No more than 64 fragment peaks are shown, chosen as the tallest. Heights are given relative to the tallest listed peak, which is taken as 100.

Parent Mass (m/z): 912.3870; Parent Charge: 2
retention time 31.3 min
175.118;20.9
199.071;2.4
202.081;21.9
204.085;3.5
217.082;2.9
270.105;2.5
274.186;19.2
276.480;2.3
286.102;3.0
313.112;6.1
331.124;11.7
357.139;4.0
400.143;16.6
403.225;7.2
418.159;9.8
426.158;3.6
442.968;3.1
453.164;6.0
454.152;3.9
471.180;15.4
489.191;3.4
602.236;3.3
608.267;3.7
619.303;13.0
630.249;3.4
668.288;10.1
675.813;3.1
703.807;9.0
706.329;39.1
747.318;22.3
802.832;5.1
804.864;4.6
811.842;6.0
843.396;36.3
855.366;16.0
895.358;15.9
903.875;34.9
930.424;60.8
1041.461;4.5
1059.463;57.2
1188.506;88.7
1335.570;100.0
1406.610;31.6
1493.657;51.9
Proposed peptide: NSESAFEESHSSEEVR
Match probability: 0.99
Modified residues: none | Formula: C73H110N22O33 | Calculated mass: 1822.7606 Da | Share of listed intensity explained: 92% | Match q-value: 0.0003 | Observed mass: 1822.759 Da
Peak annotations:
1335.570 y11
1188.506 y10
930.424 y8
1059.463 y9
1493.657 y13
706.329 y6
843.396 y7
903.875 parent-NH3++
1406.610 y12
747.318 y13++
202.081 b2
175.118 y1
274.186 y2
400.143 b4-H2O
855.366 y15++
471.180 b5-H2O
619.303 y5
331.124 b3
668.288 y11++
418.159 b4
703.807 y12++
403.225 y3
313.112 b3-H2O
811.842 y14++
802.832 y14-H2O++
1041.461 y9-H2O
489.191 b5
217.082 int(SE)
199.071 int(SE-H2O)

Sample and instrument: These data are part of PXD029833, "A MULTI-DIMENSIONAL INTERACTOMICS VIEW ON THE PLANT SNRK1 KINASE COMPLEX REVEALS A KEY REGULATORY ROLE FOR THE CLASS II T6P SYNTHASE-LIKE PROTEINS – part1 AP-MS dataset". The biological material was derived from Arabidopsis thaliana. Enzyme: trypsin.